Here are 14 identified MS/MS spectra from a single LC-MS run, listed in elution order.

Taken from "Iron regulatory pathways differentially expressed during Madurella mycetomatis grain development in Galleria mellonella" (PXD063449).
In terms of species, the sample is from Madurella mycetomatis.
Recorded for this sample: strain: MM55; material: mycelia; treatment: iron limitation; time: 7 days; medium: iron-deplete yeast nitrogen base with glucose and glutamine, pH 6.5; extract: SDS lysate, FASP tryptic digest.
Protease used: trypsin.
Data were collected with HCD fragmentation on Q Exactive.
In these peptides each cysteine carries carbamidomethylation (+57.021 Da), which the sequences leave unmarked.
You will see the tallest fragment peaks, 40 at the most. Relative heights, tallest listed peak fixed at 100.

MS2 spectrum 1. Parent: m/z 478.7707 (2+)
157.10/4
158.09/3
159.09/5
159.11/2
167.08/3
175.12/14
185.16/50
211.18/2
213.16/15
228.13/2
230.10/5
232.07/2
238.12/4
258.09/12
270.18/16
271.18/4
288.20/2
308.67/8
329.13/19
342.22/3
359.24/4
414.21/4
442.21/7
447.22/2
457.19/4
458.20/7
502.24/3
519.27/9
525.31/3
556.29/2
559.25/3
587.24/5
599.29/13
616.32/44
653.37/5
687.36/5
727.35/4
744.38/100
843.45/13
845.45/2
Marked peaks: int. VG (157.10); y1-NH3 (158.09); y1 (175.12); a2 (185.16); b2 (213.16); int. VGA (228.13); int. PC-CO (230.10); int. CA (232.07); int. PC (258.09); b3 (270.18); y2-NH3 (271.18); y2 (288.20); y5^2+ (308.67); int. APC (329.13); y3-NH3 (342.22); y3 (359.24); int. PCAI (442.21); y4-NH3 (502.24); y4 (519.27); y5-NH3 (599.29); y5 (616.32); y6 (687.36); y7-NH3 (727.35); y7 (744.38); y8 (843.45)
Top candidate: LVGAPCAIR (99%)

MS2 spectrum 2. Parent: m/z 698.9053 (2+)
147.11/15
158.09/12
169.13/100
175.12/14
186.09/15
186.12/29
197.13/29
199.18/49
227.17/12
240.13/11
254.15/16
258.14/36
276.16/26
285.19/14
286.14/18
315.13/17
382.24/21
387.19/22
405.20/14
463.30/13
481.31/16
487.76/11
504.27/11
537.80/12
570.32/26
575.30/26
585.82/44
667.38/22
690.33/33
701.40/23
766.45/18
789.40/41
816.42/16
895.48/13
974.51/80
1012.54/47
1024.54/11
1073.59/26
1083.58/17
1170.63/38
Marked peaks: y1 (147.11); int. PV-CO (169.13); int. GK (186.12); int. PV (197.13); a2 (199.18); b2 (227.17); int. PVG (254.15); y2-H2O (258.14); y2 (276.16); int. VGK (285.19); int. VDA (286.14); int. PVGK (382.24); y3-H2O (387.19); y3 (405.20); int. PVGKV (481.31); y9^2+ (487.76); y4 (504.27); y5 (575.30); y11^2+ (585.82); y6 (690.33); y7 (789.40); y9 (974.51); y10 (1073.59); y11 (1170.63)
Top candidate: ILPVGKVDAVEEK (99%)

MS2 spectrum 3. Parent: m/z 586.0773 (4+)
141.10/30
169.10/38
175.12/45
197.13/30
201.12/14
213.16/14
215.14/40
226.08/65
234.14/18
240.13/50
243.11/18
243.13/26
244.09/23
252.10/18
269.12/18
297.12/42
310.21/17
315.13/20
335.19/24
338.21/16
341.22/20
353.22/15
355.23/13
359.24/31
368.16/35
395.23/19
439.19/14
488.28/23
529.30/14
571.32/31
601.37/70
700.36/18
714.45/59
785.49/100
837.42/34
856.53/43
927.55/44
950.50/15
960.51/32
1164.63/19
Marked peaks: a2 (215.14); y2 (234.14); int. APA (240.13); b2 (243.13); y3 (335.19); b3-H2O (338.21); int. PAAL (353.22); b4-H2O (395.23); y5 (571.32); y6 (700.36); y7 (837.42); y8 (950.50); y10 (1164.63)
Top candidate: ELIGVNQAPAALTLLHEHVTSK (90%)

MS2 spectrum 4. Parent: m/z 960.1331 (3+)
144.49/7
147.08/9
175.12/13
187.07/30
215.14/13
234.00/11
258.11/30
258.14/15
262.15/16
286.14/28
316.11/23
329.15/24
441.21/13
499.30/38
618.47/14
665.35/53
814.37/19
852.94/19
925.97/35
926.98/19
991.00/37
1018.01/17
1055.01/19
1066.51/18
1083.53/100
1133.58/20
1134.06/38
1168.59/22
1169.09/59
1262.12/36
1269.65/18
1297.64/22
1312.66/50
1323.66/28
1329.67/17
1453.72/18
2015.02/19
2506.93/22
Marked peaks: y1 (175.12); int. AGE (258.11); a3 (258.14); b3 (286.14); int. GEE (316.11); int. AGEA (329.15); y5 (499.30); y12^2+ (665.35); y17^2+ (925.97); y19^2+ (1055.01); y20^2+ (1083.53); y22^2+ (1168.59); y22^2+ iso1 (1169.09); y12-NH3 (1312.66); y12 (1329.67)
Top candidate: DGIAGEAVGEEFSTSVPYGVEERPAVGR (90%)

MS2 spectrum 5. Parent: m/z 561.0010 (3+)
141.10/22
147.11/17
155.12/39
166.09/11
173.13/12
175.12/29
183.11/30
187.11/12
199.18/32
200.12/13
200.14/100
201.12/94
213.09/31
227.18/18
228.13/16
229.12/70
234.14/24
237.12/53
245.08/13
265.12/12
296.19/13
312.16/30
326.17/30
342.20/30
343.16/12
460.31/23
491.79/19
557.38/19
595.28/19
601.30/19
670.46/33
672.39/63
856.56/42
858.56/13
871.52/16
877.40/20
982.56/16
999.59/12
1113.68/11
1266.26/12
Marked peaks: y1 (147.11); a2 (200.14); b2 (228.13); y2 (234.14); int. PDI (326.17); int. IDL (342.20); b3 (343.16); y4 (460.31); y6 (672.39); y8 (871.52); y9-NH3 (982.56); y9 (999.59)
Top candidate: NIDLLLQAKPDILSK (99%)

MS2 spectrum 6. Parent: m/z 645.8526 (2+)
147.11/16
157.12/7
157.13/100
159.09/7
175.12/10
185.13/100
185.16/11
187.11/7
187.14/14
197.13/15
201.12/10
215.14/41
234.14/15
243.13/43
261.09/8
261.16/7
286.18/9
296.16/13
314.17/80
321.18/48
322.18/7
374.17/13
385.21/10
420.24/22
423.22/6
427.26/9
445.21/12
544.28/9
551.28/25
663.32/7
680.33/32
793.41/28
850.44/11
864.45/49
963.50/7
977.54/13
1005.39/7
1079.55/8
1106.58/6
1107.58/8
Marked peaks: y1 (147.11); a2 (157.13); b2 (185.13); int. VS (187.11); int. LE-CO (215.14); y2 (234.14); int. LE (243.13); int. EM (261.09); a3 (286.18); b3-H2O (296.16); b3 (314.17); y3 (321.18); int. LEM (374.17); y4 (420.24); b4 (427.26); int. ALEM (445.21); y5 (551.28); y6 (680.33); y7 (793.41); y8 (864.45); y9 (977.54); y10 (1106.58); y10 iso1 (1107.58)
Top candidate: ALEIALEMVSSK (99%)

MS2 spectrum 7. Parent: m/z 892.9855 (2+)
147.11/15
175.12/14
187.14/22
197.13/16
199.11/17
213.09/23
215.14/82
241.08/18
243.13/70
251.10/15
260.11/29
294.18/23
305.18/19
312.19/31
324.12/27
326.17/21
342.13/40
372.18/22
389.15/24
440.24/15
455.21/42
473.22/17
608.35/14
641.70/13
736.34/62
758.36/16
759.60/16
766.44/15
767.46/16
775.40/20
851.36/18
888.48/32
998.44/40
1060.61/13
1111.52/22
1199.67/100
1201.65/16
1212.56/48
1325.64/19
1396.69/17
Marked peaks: y1 (147.11); a2 (215.14); b2 (243.13); int. TLP-H2O (294.18); y3 (305.18); int. TLP (312.19); b3 (372.18); b4-H2O (455.21); b4 (473.22); y7-NH3 (758.36); y7 (775.40); y8 (888.48); y11 (1199.67)
Top candidate: LEETLPTILQNVESAK (99%)

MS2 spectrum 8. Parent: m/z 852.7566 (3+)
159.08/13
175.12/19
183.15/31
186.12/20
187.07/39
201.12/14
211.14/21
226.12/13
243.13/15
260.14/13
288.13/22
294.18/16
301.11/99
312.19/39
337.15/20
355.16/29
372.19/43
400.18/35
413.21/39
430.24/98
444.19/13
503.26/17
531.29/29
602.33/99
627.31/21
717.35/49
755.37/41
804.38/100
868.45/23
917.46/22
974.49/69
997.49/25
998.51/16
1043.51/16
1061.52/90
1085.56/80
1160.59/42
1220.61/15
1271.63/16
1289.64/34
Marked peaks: a2 (159.08); y1 (175.12); int. PI-CO (183.15); b2 (187.07); int. LS (201.12); int. PI (211.14); int. IE (243.13); int. TW-CO (260.14); int. TW (288.13); int. PIT-H2O (294.18); b3 (301.11); int. PIT (312.19); a4 (372.19); b4 (400.18); y4-NH3 (413.21); y4 (430.24); int. WEQ (444.19); y5 (531.29); y6 (602.33); int. PITWE (627.31); y7 (717.35); int. PITWEQ (755.37); y8 (804.38); y9 (917.46); y10 (974.49); y11-H2O (1043.51); y11 (1061.52); y12 (1160.59); y13-H2O (1271.63); y13 (1289.64)
Top candidate: ADNVPITWEQIEVSGLSDATPTGR (99%)

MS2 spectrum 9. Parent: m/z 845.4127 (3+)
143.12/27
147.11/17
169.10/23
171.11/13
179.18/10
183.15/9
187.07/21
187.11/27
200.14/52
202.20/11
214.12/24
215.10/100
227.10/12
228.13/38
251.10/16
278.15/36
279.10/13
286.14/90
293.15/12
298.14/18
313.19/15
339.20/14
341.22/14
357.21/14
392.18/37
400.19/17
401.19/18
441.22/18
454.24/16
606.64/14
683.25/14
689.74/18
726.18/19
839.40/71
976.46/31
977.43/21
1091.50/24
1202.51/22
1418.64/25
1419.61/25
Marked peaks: int. AV-CO (143.12); y1 (147.11); int. AV (171.11); int. DA (187.07); a2 (187.11); int. NI-CO (200.14); int. VN (214.12); b2 (215.10); int. PE (227.10); int. NI (228.13); int. DY-CO (251.10); y2 (278.15); int. DY (279.10); b3 (286.14); int. PEA (298.14); int. LAQ (313.19); int. NIL (341.22); int. LDY (392.18); y3 (441.22); y7 (839.40); y8 (976.46); y9 (1091.50); y10-NH3 (1202.51); y12 (1418.64)
Top candidate: VDAVNILDYLAQQDHPEATYMK (90%)

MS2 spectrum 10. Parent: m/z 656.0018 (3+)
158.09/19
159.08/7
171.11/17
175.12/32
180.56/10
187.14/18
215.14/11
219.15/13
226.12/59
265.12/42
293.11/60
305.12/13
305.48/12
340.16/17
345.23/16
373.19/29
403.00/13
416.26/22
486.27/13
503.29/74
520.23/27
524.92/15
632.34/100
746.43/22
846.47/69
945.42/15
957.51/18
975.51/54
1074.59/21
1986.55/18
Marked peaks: y1-NH3 (158.09); int. SA (159.08); int. GL (171.11); y1 (175.12); int. TL-CO (187.14); int. TL (215.14); int. PQ (226.12); a2 (265.12); b2 (293.11); int. NPQ (340.16); y3 (345.23); int. PQF (373.19); y4 (416.26); y5-NH3 (486.27); y5 (503.29); b4 (520.23); y6 (632.34); y8 (846.47); y9-H2O (957.51); y9 (975.51); y10 (1074.59)
Top candidate: YEINPQFVETLESAGLR (99%)

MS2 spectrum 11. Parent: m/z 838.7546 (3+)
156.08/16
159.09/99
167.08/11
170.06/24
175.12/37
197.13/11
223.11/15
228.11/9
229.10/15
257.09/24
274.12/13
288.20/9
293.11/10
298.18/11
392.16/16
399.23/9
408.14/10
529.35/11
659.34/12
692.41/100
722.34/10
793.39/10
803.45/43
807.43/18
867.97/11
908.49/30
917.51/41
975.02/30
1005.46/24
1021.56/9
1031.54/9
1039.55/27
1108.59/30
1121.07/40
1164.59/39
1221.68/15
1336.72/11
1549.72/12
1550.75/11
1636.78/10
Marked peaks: imm W (159.09); y1 (175.12); b2 (274.12); y2 (288.20); int. YE (293.11); y3-NH3 (399.23); int. YED (408.14); y4 (529.35); y5 (692.41); y13^2+ (803.45); y6 (807.43); y14^2+ (867.97); y7 (908.49); y15^2+ (917.51); y16^2+ (975.02); y8 (1021.56); y17^2+ (1039.55); y9 (1108.59); y18^2+ (1121.07); y19^2+ (1164.59); y10 (1221.68); y11 (1336.72)
Top candidate: WSYEDVEIRDISLTDYIQIR (99%)

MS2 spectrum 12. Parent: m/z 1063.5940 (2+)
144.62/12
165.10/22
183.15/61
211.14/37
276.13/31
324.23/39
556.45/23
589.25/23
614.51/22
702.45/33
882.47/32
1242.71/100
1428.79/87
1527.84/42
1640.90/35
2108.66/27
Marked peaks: int. PI-CO (183.15); int. PI (211.14); b2 (276.13); int. PIL (324.23); y6 (702.45); y11 (1242.71); y13 (1428.79); y14 (1527.84); y15 (1640.90)
Top candidate: FQPILVGEPTVQDTISILR (90%)

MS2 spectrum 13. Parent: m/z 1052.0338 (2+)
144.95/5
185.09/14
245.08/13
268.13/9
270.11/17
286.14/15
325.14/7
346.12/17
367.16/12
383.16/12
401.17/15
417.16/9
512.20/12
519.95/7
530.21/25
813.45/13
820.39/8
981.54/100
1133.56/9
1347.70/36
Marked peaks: b2 (185.09); int. DE (245.08); b3-H2O (268.13); int. PGD (270.11); b3 (286.14); int. TDE (346.12); int. PPGD (367.16); b4-H2O (383.16); b4 (401.17); int. ATDE (417.16); b5-H2O (512.20); b5 (530.21); y7 (813.45); y9 (981.54); y13 (1347.70)
Top candidate: [Acetyl]-AATDEILPPGDPAPELLEGR (90%)

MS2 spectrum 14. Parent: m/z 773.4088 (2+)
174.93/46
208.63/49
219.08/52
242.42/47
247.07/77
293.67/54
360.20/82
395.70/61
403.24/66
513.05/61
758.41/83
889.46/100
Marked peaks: a2 (219.08); b2 (247.07); y3 (360.20); y7 (758.41); y8 (889.46)
Top candidate: DMLVVVMAIVDGQR (90%)